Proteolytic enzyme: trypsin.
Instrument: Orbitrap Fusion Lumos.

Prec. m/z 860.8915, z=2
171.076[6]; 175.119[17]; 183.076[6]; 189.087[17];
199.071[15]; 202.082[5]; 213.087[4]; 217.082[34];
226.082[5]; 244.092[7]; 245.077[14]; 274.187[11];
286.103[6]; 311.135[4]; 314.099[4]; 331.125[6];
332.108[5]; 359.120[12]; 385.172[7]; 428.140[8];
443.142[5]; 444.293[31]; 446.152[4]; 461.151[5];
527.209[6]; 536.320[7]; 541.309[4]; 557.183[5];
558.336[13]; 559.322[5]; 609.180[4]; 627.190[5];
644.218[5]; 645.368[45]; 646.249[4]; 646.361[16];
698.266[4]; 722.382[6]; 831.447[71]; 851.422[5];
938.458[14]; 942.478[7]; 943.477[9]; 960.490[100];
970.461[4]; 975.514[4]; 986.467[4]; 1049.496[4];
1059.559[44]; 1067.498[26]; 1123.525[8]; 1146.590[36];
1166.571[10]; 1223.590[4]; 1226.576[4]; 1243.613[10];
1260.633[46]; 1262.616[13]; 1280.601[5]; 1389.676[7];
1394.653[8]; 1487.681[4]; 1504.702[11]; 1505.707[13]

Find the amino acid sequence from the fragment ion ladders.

Precursor record: m/z 860.8915 | charge 2+ | neutral mass 1719.768 Da.

y series, reading in from the C-terminus, initial value water plus a proton (19.018):
y1 175.119: +156.101 = R
y2 274.187: +99.068 = V
y4 444.293: +170.106 = a gap that may be A + V, or G + L/I (this step gives no order)
y5 558.336: +114.043 = N
y6 645.368: +87.032 = S
y7 831.447: +186.079 = W
y8 960.490: +129.043 = E
y9 1059.559: +99.069 = V
y10 1146.590: +87.031 = S
y11 1260.633: +114.043 = N
y12 1389.676: +129.043 = E
y13 1504.702: +115.026 = a gap consistent with D
Spacing between the final y ion and MH+: 216.07 = a gap that may be D + T, or E + S (this step gives no order)

From the N-terminus, the b series, with one proton (1.007) as its origin:
b2 217.082: +216.075 = a gap that may be D + T, or E + S (this step gives no order)
b3 332.108: +115.026 = a gap consistent with D
b4 461.151: +129.043 = E

Combined: <216.075><115.026>ENSVEWSN<170.106>VR. These steps give only the mass of each gap.

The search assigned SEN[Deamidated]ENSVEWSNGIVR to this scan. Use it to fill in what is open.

216.075: SE, 216.075 by calculation
115.026: N[Deamidated], 115.027 by calculation
170.106: GI, 170.106 by calculation
Total: 1719.770 Da calculated, 1719.768 Da from the precursor.

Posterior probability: 99%
Peak identities:
175.119	y1
274.187	y2
444.293	y4
558.336	y5
645.368	y6
831.447	y7
960.490	y8
1059.559	y9
1146.590	y10
1260.633	y11
1389.676	y12
1504.702	y13
217.082	b2
332.108	b3
461.151	b4
541.309	y5-NH3
942.478	y8-H2O
1243.613	y11-NH3
1487.681	y13-NH3
199.071	b2-H2O
314.099	b3-H2O
443.142	b4-H2O
557.183	b5-H2O
644.218	b6-H2O
189.087	a2
202.082	NS internal
226.082	EN-H2O internal
244.092	EN internal
245.077	EN[Deamidated] internal
331.125	ENS internal
359.120	N[Deamidated]EN internal
446.152	N[Deamidated]ENS internal
1505.707	y13 13C